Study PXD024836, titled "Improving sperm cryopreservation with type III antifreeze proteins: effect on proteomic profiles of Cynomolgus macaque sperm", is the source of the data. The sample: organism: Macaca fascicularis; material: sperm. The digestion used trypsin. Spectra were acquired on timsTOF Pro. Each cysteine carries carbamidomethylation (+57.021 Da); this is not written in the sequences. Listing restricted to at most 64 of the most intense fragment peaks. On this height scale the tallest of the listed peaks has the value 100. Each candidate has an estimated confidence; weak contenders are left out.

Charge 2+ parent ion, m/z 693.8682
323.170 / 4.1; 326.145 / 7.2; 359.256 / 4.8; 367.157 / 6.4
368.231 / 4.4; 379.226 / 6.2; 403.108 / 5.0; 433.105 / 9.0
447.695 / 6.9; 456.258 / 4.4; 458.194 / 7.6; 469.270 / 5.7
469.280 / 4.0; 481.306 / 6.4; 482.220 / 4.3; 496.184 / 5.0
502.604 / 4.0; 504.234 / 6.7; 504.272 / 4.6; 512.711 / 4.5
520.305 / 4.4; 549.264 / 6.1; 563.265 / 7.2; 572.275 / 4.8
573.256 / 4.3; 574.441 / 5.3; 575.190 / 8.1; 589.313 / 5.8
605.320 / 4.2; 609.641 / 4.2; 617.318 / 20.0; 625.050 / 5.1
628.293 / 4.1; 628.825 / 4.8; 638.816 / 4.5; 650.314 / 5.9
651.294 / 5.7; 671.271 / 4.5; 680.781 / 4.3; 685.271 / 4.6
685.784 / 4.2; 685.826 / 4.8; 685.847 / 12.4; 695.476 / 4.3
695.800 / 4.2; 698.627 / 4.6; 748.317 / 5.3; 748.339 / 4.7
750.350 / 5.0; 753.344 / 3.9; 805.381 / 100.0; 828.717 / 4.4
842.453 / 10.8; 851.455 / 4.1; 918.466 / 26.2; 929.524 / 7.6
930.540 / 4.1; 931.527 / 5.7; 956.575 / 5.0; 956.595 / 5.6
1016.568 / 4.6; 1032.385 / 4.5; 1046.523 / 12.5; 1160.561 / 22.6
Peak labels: [(504.234, "y4+"), (617.318, "y5+ +I"), (805.381, "y7+ +GM"), (918.466, "y8+ +L"), (1046.523, "y9+ +Q"), (1160.561, "y10+ +N"), (469.280, "b4+"), (572.275, "y10-NH3++"), (469.270, "internal LNQL")]
Suggested sequence: LLNQLGMIEEAR [99%]
PTMs: none | Elemental formula: C59H103N17O19S | Calculated mass: 1385.7337 Da | Error: -8.5 ppm | Order taken from the database: G6-M7, E9-R12